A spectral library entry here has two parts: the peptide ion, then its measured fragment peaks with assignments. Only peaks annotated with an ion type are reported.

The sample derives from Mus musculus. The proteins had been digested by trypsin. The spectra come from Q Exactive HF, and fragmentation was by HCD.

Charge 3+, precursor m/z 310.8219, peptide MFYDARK
101.108	2	immonium K
104.053	48	immonium M
120.081	100	immonium F
129.102	25	y1-H2O
130.086	15	y1-NH3
136.076	60	immonium Y
147.113	27	y1
187.629	34	y3++
228.145	2	int AR
245.142	2	y4++
251.122	12	a2
286.189	2	y2-NH3
303.214	3	y2
326.675	15	y5++
374.252	32	y3
400.209	9	y6++
471.267	2	y4-H2O
489.278	53	y4
652.340	29	y5
Probability correct: 99%